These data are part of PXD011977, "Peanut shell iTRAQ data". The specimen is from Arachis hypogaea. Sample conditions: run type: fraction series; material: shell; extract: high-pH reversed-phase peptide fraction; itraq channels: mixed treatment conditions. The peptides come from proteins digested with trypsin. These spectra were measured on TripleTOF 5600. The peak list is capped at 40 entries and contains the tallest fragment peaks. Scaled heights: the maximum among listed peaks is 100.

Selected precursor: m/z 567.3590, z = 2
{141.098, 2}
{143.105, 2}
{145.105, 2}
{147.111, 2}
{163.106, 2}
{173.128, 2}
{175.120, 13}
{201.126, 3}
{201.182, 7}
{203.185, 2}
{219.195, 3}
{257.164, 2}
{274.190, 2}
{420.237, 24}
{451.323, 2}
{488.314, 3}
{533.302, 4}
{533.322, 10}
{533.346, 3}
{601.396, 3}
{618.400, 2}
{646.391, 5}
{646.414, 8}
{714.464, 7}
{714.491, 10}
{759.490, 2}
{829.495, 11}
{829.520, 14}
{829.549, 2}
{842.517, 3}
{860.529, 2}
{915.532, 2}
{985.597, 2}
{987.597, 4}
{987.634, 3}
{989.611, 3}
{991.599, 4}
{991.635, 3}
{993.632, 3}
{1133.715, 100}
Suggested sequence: [+304.2054]-DLILTVR (good) or [+304.2054]-DILITVR (speculative)
These differ only by I and L, which have the same mass.
PTMs: an iTRAQ 8-plex tag on the N-terminus | Matched intensity: 64% | Observed mass: 1132.703 Da | Order not fixed by the main ion series: none
Peaks accounted for, assuming the first:
{141.098, 2} <?>
{143.105, 2} <?>
{145.105, 2} <?>
{147.111, 2} <?>
{163.106, 2} <?>
{173.128, 2} <?>
{175.120, 13} <y1>
{201.126, 3} <?>
{201.182, 7} <?>
{203.185, 2} <?>
{219.195, 3} <?>
{257.164, 2} <y2-NH3>
{274.190, 2} <y2>
{420.237, 24} <b1>
{451.323, 2} <?>
{488.314, 3} <y4>
{533.302, 4} <?>
{533.322, 10} <b2>
{533.346, 3} <?>
{601.396, 3} <y5>
{618.400, 2} <?>
{646.391, 5} <?>
{646.414, 8} <b3>
{714.464, 7} <?>
{714.491, 10} <y6>
{759.490, 2} <b4>
{829.495, 11} <?>
{829.520, 14} <?>
{829.549, 2} <?>
{842.517, 3} <b5-H2O>
{860.529, 2} <b5>
{915.532, 2} <?>
{985.597, 2} <?>
{987.597, 4} <?>
{987.634, 3} <?>
{989.611, 3} <?>
{991.599, 4} <?>
{991.635, 3} <?>
{993.632, 3} <?>
{1133.715, 100} <precursor>